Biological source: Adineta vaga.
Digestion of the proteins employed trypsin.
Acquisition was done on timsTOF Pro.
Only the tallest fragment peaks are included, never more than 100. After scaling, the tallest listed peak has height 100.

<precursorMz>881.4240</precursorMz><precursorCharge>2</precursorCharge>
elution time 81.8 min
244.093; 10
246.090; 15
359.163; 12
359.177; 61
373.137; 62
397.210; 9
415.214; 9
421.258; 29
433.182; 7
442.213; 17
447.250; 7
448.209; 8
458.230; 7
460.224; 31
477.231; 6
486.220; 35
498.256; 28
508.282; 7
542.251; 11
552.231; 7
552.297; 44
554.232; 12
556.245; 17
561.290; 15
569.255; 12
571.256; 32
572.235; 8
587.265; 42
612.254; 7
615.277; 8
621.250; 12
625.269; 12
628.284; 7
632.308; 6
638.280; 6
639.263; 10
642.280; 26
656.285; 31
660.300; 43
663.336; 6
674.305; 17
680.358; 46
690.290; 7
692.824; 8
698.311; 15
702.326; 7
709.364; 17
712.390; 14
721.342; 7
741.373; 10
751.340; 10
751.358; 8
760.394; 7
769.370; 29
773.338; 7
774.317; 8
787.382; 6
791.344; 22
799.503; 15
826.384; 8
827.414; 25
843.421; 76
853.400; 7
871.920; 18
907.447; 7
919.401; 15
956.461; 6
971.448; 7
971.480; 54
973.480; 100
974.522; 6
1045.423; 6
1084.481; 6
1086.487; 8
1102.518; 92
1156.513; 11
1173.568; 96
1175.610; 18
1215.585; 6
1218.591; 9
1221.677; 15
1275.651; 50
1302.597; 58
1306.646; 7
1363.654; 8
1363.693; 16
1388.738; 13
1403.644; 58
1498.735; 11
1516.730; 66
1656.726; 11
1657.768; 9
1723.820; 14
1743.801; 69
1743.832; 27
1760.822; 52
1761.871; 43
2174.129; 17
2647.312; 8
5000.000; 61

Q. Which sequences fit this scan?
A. NMLTEAMQFQM[Oxidation]FVR
Estimated confidence: very likely

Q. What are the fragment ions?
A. 1173.568 = y_9, 1102.518 = y_8, 843.421 = y_6, 1516.730 = y_12, 359.177 = b_3, 1302.597 = y_10, 1403.644 = y_11, 971.480 = y_7, 660.300 = b_6, 571.256 = b_5-H2O, 460.224 = b_4, 421.258 = y_3, 791.344 = b_7, 442.213 = b_4-H2O, 919.401 = b_8, 246.090 = b_2, 1156.513 = y_9-NH3, 1498.735 = y_12-H2O, 572.235 = b_5-NH3, 826.384 = y_6-NH3, 774.317 = b_7-NH3, 702.326 = y_11++, 773.338 = b_7-H2O, 632.308 = a_6

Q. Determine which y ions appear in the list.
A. y3, y6, y7, y8, y9, y10, y11 and y12.

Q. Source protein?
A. Spectrin beta chain (EDS130_LOCUS7633, A0A813WL55, Adineta ricciae), residues 1197 to 1210; number of other genes with the same peptide: 2.

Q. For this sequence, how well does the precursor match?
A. The calculated value is m/z 881.4097, and the resulting error is +16.2 ppm.

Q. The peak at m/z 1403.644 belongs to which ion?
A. m/z 1403.644 is y_11: the last 11 residues (TEAMQFQMFVR), charge 1+.